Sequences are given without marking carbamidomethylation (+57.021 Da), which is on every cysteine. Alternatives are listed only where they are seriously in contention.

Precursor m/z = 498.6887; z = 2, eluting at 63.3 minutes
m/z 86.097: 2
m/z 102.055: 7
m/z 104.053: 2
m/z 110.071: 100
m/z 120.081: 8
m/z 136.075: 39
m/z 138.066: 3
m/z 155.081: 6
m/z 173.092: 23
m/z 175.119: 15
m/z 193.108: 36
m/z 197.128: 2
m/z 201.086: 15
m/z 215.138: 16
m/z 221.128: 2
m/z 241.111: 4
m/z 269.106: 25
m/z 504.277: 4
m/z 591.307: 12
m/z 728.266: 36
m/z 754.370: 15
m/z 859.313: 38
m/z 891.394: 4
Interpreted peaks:
m/z 104.05: imm M
m/z 110.07: imm H
m/z 175.12: y1
m/z 241.11: a2
m/z 269.11: b2
m/z 728.27: y5
m/z 859.31: y6
Proposed peptide: HMCMMMR
Confidence: good
Alternative assignments: none found
Monoisotopic mass: 995.3632 Da; Backbone bonds with an ion: 3 of 6; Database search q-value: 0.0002; Precursor neutral mass: 995.363 Da; Order not fixed by the main ion series: C3-M6

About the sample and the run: Sample organism: Pseudomonas putida KT2440. Sample details: strain: PaW85 (KT2440 isogenic); material: whole cells; genotype: wild type; medium: M9 glucose + casamino acids; time: mid-log phase. Protein cleavage by trypsin. Instrument used: LTQ Orbitrap XL.